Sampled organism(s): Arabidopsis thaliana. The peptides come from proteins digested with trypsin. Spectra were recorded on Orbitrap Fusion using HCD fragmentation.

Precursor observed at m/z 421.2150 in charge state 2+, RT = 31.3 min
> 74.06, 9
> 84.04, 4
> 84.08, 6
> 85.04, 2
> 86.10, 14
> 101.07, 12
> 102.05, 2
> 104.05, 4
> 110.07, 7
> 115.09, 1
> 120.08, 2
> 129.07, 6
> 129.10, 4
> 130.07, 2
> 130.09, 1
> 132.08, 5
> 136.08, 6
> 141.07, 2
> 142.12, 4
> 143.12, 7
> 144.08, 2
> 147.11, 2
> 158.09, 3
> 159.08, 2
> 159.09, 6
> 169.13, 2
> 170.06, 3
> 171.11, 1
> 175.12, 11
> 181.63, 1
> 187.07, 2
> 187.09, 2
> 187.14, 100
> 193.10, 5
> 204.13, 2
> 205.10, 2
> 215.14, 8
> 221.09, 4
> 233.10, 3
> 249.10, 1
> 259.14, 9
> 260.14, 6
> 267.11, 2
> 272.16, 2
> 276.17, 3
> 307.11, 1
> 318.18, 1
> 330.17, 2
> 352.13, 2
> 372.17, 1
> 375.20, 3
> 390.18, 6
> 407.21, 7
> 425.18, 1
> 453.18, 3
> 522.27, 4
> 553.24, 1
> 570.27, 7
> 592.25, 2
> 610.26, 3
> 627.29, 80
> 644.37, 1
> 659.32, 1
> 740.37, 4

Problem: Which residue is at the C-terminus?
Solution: Arginine, R.

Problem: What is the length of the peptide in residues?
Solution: It has 7 residues.

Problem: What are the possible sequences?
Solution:
1) TLGYMTR, probability 0.99

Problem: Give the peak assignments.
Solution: 74.06 [a1], 86.10 [imm. L/I], 104.05 [imm. M], 136.08 [imm. Y], 143.12 [internal LG-CO], 158.09 [y1-NH3], 171.11 [internal LG], 175.12 [y1], 187.14 [a2], 193.10 [internal GY-CO], 205.10 [internal MT-CO], 215.14 [b2], 221.09 [internal GY], 233.10 [internal MT], 259.14 [y2-NH3], 272.16 [b3], 276.17 [y2], 352.13 [internal GYM], 390.18 [y3-NH3], 407.21 [y3], 553.24 [y4-NH3], 570.27 [y4], 610.26 [y5-NH3], 627.29 [y5], 740.37 [y6]

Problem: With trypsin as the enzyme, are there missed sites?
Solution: No missed cleavages.

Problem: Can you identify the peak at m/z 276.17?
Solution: The peak at m/z 276.17 is y2: the last 2 residues (TR), charge 1+.